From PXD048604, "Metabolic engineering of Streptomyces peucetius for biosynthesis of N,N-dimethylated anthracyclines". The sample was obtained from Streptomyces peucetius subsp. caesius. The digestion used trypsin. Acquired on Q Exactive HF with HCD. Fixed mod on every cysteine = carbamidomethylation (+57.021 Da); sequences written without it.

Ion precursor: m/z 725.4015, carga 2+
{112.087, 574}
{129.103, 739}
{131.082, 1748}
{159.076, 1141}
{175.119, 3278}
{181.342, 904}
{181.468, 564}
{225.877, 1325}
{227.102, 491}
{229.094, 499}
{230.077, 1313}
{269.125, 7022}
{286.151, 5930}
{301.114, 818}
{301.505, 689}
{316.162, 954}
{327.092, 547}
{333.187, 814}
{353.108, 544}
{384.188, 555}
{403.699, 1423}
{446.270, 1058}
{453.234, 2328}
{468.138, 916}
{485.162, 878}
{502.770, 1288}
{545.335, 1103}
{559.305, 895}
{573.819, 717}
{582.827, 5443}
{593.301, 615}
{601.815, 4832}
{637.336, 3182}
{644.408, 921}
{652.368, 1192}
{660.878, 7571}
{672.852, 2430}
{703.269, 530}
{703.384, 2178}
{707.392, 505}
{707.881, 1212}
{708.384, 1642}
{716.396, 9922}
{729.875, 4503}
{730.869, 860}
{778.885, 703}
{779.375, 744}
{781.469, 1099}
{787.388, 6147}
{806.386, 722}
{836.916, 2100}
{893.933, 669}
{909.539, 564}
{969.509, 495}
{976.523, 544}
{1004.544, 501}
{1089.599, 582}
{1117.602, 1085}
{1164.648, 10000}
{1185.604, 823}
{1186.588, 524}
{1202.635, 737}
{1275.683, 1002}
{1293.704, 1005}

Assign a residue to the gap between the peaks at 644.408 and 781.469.
gap=137.061; residue=histidine (H); residue mass=137.059

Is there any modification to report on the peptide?
The answer is no.

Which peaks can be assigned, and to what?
{"112.09": "Imm-R-NH3", "131.08": "internal GT-CO", "159.08": "internal GT", "175.12": "y1+", "269.13": "b2-NH3+", "286.15": "b2+", "316.16": "y3-NH3+", "333.19": "y3+", "384.19": "internal PGTQ", "403.70": "b7++", "446.27": "y4+", "453.23": "b8++", "502.77": "b9++", "545.34": "y5+", "559.31": "b10++", "573.82": "y11-H2O++", "582.83": "y11++", "644.41": "y6+", "652.37": "y12-NH3++", "660.88": "y12++", "716.40": "precursor-H2O++", "781.47": "y7+", "806.39": "b7+", "909.54": "y8+", "1117.60": "b10+", "1164.65": "y11+", "1275.68": "b12+"}

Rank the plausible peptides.
ERPGTQHVVITGR
Estimated confidence: 0.99